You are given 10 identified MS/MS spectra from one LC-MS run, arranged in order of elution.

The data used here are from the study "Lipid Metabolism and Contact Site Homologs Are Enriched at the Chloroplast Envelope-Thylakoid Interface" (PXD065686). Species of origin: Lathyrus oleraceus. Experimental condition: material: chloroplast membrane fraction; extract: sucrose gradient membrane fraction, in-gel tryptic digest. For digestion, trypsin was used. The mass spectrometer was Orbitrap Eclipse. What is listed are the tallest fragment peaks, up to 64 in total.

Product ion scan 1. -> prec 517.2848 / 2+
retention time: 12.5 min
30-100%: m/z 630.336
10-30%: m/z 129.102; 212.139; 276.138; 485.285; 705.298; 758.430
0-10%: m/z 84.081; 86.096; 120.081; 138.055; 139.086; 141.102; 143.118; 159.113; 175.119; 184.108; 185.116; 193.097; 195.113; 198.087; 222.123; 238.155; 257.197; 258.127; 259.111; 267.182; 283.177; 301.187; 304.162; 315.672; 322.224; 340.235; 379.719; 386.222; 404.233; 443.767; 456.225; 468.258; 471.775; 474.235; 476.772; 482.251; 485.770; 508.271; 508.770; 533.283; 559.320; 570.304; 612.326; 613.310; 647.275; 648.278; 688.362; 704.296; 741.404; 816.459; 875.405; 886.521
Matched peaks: 175.119 [y1], 533.283 [y4], 630.336 [y5], 315.672 [y5 2+], 758.430 [y6], 379.719 [y6 2+], 886.521 [y7], 443.767 [y7 2+], 276.138 [b2], 404.233 [b3], 613.310 [y5-NH3], 741.404 [y6-NH3], 212.139 [b2-CH4SO], 258.127 [b2-H2O], 259.111 [b2-NH3], 340.235 [b3-CH4SO], 386.222 [b3-H2O], 485.285 [p-CH4SO 2+], 508.770 [p-NH3 2+], 195.113 [internal-PP], 257.197 [internal-KK], 456.225 [internal-PPFN], 84.081 [imm(K-NH3)], 120.081 [imm(F)]
Assignment: M[+15.9949]KKPPFNR 99%
Modified residues: oxidation on M1; Precursor mass error: +1.1 ppm; Protein match: Chloroplast stem-loop binding protein of 41 kDa a (KIW84_061687, A0A9D4W580); Protein positions: 118-125

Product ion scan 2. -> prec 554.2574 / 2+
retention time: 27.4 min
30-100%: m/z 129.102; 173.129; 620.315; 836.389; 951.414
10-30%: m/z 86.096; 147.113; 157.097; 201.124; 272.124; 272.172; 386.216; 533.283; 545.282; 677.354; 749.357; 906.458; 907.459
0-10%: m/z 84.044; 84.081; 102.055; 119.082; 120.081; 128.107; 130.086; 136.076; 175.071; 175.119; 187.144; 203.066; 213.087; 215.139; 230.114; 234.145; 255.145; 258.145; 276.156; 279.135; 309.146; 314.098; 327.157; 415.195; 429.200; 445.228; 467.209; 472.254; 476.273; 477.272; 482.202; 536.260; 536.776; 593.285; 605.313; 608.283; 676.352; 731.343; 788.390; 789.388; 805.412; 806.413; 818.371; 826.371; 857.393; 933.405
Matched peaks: 175.119 [y1], 272.172 [y2], 386.216 [y3], 533.283 [y4], 620.315 [y5], 749.357 [y6], 836.389 [y7], 951.414 [y8], 157.097 [b2], 272.124 [b3], 255.145 [y2-NH3], 731.343 [y6-H2O], 467.209 [y8-H2O 2+], 129.102 [a2], 175.071 [internal-DS-CO], 203.066 [internal-DS], 84.044 [imm(E-H2O)], 102.055 [imm(E)], 120.081 [imm(F)]
Assignment: GVDSESFNPR 99%
Modified residues: none; Precursor mass error: +0.9 ppm; Protein match: Sulfoquinovosyl transferase sqd2 (KIW84_076735, A0A9D4VZ11); Protein positions: 294-303

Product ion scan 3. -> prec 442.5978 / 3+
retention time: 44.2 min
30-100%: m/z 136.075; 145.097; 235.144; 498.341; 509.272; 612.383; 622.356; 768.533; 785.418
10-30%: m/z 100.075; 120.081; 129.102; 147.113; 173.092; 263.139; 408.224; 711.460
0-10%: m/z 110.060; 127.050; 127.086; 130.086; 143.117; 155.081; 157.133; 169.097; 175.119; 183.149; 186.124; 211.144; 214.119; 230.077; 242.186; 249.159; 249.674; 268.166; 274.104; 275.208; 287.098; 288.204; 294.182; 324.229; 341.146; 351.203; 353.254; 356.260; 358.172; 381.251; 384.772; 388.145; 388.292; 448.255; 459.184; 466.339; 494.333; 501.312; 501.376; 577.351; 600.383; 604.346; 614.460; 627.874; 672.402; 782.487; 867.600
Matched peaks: 147.113 [y1], 275.208 [y2], 388.292 [y3], 501.376 [y4], 614.460 [y5], 356.260 [y6 2+], 768.533 [y7], 384.772 [y7 2+], 867.600 [y8], 577.351 [y11 2+], 627.874 [y12 2+], 173.092 [b2], 459.184 [b5], 129.102 [y1-H2O], 130.086 [y1-NH3], 155.081 [b2-H2O], 145.097 [a2], 268.166 [internal-GPL], 274.104 [internal-TGD], 287.098 [internal-GDN], 324.229 [internal-PLL], 381.251 [internal-GPLL], 388.145 [internal-TGDN]
Assignment: ATGDNVGPLLLKK 99%
Modified residues: none; Precursor mass error: +0.1 ppm; Protein match: Iron-binding zinc finger CDGSH type domain-containing protein (KIW84_013139, A0A9D5BJR6); Protein positions: 105-117
Apparently also in the isolation window: VYLTGGFK (2+), giving 263.139 [b2], 294.182 [y2], 351.203 [y3], 408.224 [y4], 509.272 [y5], 622.356 [y6], 785.418 [y7]

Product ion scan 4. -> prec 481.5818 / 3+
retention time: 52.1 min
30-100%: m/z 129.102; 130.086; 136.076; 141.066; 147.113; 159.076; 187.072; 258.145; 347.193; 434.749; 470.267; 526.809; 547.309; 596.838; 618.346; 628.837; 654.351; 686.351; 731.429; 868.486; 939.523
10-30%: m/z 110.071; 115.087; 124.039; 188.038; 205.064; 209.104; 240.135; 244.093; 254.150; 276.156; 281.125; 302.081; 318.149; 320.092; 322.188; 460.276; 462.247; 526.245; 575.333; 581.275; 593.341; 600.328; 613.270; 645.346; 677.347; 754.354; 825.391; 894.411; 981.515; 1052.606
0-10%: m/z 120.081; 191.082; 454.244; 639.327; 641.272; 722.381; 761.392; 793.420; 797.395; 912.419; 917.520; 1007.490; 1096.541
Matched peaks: 147.113 [y1], 276.156 [y2], 347.193 [y3], 460.276 [y4], 547.309 [y5], 618.346 [y6], 731.429 [y7], 868.486 [y8], 434.749 [y8 2+], 939.523 [y9], 470.267 [y9 2+], 1052.606 [y10], 526.809 [y10 2+], 600.328 [y11 2+], 628.837 [y12 2+], 686.351 [y13 2+], 187.072 [b2], 244.093 [b3], 825.391 [b8], 1096.541 [b11], 129.102 [y1-H2O], 130.086 [y1-NH3], 258.145 [y2-H2O], 596.838 [y12-CH4SO 2+], 654.351 [y13-CH4SO 2+], 677.347 [y13-H2O 2+], 761.392 [b8-CH4SO], 159.076 [a2], 797.395 [a8], 205.064 [internal-GM[+15.9949]], 209.104 [internal-AH], 318.149 [internal-GM[+15.9949]I], 320.092 [internal-DGM[+15.9949]], 322.188 [internal-IAH], 110.071 [imm(H)]
Assignment: ADGM[+15.9949]IAHLASLAEK 99%
Modified residues: oxidation on M4; Precursor mass error: +0.0 ppm

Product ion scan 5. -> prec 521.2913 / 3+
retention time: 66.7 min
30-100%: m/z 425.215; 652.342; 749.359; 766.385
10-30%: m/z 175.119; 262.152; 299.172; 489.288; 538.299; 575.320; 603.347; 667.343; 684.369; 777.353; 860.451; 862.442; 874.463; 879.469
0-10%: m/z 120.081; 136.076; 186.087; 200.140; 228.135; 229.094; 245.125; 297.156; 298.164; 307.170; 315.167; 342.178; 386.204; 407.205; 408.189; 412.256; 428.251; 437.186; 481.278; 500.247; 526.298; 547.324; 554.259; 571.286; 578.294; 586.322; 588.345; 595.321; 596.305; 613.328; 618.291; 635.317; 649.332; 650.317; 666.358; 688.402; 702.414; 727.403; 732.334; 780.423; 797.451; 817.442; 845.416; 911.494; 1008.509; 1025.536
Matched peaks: 603.347 [y5], 702.414 [y6], 817.442 [y7], 874.463 [y8], 315.167 [b3], 428.251 [b4], 575.320 [b5], 688.402 [b6], 860.451 [b8], 586.322 [y5-NH3], 297.156 [b3-H2O], 547.324 [a5], 120.081 [imm(F)]
Assignment: KGELFLGDVNTQLK 99%
Modified residues: none; Precursor mass error: +0.6 ppm

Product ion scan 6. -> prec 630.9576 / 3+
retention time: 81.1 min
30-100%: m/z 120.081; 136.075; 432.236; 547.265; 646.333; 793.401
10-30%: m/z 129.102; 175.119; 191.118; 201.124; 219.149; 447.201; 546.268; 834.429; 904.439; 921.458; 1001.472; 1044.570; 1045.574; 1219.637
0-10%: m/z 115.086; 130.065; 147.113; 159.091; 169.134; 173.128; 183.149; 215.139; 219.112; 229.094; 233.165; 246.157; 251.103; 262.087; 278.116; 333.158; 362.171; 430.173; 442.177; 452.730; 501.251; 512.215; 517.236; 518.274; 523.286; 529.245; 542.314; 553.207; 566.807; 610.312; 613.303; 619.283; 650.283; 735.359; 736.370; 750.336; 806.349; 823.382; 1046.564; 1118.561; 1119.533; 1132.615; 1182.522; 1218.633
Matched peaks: 175.119 [y1], 246.157 [y2], 432.236 [y3], 547.265 [y4], 646.333 [y5], 793.401 [y6], 921.458 [y7], 1182.522 [y10], 219.112 [b2], 333.158 [b3], 447.201 [b4], 546.268 [b5], 823.382 [b8], 904.439 [y7-NH3], 430.173 [b4-NH3], 529.245 [b5-NH3], 806.349 [b8-NH3], 191.118 [a2], 518.274 [a5], 229.094 [internal-NN], 262.087 [internal-GGM[+15.9949]], 278.116 [internal-YGG], 362.171 [internal-FVD], 120.081 [imm(F)], 136.075 [imm(Y)], 159.091 [imm(W)]
Assignment: FANNVYGGM[+15.9949]QFVDWAR 99%
Modified residues: oxidation on M9; Precursor mass error: -0.5 ppm; Protein match: Protein RETICULATA, chloroplastic (KIW84_034296, A0A9D4Y2F9); Protein positions: 427-442

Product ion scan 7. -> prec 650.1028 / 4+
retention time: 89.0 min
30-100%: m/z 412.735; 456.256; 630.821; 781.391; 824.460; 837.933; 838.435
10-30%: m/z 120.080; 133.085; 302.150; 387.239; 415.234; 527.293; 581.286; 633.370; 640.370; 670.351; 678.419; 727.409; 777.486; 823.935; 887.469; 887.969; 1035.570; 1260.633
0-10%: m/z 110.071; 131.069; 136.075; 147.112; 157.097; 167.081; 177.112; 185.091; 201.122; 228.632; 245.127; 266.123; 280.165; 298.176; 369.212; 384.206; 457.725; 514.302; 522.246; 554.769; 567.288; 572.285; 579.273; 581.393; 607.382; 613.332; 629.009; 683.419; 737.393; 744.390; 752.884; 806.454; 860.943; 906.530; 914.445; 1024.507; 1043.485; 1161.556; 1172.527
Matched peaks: 456.256 [y4], 228.632 [y4 2+], 527.293 [y5], 727.409 [y7], 824.460 [y8], 412.735 [y8 2+], 266.123 [b2], 1024.507 [b9], 1161.556 [b10], 581.286 [b10 2+], 1260.633 [b11], 630.821 [b11 2+], 752.884 [b13 2+], 781.391 [b14 2+], 837.933 [b15 2+], 887.469 [b16 2+], 806.454 [y8-H2O], 572.285 [b10-H2O 2+], 157.097 [internal-PS-CO], 167.081 [internal-PS-H2O], 185.091 [internal-PS], 201.122 [internal-LS], 245.127 [internal-PF], 280.165 [internal-PSL-H2O], 298.176 [internal-PSL], 302.150 [internal-PFG], 369.212 [internal-PSLA], 415.234 [internal-PFGI], 514.302 [internal-PFGIV], 110.071 [imm(H)], 120.080 [imm(F)], 838.435 [b15 2+ 13C], 887.969 [b16 2+ 13C]
Assignment: HQQLSELTSHVPFGIVPSLAPSPR 99%
Modified residues: none; Precursor mass error: +2.3 ppm; Protein match: Protein TRIGALACTOSYLDIACYLGLYCEROL 4, chloroplastic (KIW84_046252, A0A9D5AVA2); Protein positions: 48-71

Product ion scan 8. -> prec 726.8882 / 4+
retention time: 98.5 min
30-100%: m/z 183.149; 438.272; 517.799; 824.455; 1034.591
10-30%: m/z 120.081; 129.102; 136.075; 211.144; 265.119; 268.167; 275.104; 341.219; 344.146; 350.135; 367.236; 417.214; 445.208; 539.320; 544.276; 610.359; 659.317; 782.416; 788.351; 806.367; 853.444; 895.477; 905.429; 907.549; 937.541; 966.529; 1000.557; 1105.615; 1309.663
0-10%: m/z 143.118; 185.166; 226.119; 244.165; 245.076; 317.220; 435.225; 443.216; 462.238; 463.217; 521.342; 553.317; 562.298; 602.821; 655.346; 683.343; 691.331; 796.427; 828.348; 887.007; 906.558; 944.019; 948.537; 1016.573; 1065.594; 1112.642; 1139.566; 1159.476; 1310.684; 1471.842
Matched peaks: 244.165 [y2], 341.219 [y3], 438.272 [y4], 539.320 [y5], 610.359 [y6], 824.455 [y8], 937.541 [y9], 1034.591 [y10], 517.799 [y10 2+], 1105.615 [y11], 553.317 [y11 2+], 1471.842 [y15], 944.019 [y19 2+], 1000.557 [y20 2+], 350.135 [b3], 463.217 [b4], 806.367 [b7], 905.429 [b8], 129.102 [y1-H2O], 1016.573 [y10-H2O], 275.104 [b2-H2O], 445.208 [b4-H2O], 544.276 [b5-H2O], 788.351 [b7-H2O], 1139.566 [b22-NH3 2+], 265.119 [a2], 435.225 [a4], 183.149 [internal-PI-CO], 211.144 [internal-PI], 245.076 [internal-DE], 268.167 [internal-PGL], 344.146 [internal-VDE], 367.236 [internal-PGLV], 443.216 [internal-VDEV], 136.075 [imm(Y)]
Assignment: EYGLVDEVIDDGKPGLVAPIVDATPPPK 99%
Modified residues: none; Precursor mass error: +2.4 ppm; Protein match: ATP-dependent Clp protease proteolytic subunit (KIW84_033205, A0A9D5AZM9); Protein positions: 241-268

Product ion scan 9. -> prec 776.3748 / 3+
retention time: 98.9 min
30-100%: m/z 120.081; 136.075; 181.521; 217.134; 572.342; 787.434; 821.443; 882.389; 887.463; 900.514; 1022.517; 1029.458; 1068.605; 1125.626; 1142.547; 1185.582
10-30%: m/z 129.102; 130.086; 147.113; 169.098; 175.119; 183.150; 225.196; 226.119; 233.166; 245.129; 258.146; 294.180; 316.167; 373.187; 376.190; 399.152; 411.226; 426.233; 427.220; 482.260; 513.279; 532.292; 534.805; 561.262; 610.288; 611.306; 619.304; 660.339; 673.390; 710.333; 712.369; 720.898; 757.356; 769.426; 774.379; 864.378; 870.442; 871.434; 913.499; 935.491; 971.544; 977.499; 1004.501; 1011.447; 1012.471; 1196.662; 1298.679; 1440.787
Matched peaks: 147.113 [y1], 294.180 [y2], 482.260 [y4], 611.306 [y5], 821.443 [y7], 411.226 [y7 2+], 935.491 [y8], 1022.517 [y9], 1185.582 [y10], 1298.679 [y11], 427.220 [b4], 710.333 [b7], 882.389 [b9], 1029.458 [b10], 1142.547 [b11], 129.102 [y1-H2O], 130.086 [y1-NH3], 1004.501 [y9-H2O], 864.378 [b9-H2O], 1011.447 [b10-H2O], 399.152 [internal-DPDA], 120.081 [imm(F)], 136.075 [imm(Y)]
Assignment: TPLDPDADGFIYSNPIETSFK 99%
Modified residues: none; Precursor mass error: +0.9 ppm; Protein match: SAP domain-containing protein (KIW84_063823, A0A9D4WAX2); Protein positions: 442-462

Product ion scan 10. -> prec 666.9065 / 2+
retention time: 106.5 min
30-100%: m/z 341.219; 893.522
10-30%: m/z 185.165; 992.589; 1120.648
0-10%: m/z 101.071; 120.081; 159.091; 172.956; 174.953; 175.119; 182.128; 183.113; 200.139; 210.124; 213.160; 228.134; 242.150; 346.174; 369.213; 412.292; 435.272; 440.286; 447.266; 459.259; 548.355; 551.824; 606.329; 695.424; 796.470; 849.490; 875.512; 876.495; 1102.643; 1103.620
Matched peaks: 175.119 [y1], 435.272 [y3], 548.355 [y4], 695.424 [y5], 796.470 [y6], 893.522 [y7], 447.266 [y7 2+], 992.589 [y8], 1120.648 [y9], 213.160 [b2], 341.219 [b3], 440.286 [b4], 875.512 [y7-H2O], 876.495 [y7-NH3], 1102.643 [y9-H2O], 1103.620 [y9-NH3], 551.824 [y9-H2O 2+], 185.165 [a2], 412.292 [a4], 200.139 [internal-QV-CO], 228.134 [internal-QV], 242.150 [internal-IQ], 346.174 [internal-PTF], 459.259 [internal-PTFL], 606.329 [internal-PTFLF], 101.071 [imm(Q)], 120.081 [imm(F)]
Assignment: VIQVPTFLFIR 99%
Modified residues: none; Precursor mass error: +1.4 ppm; Protein match: Variant 2 (KIW84_060030, A0A9D5A259); Protein positions: 91-101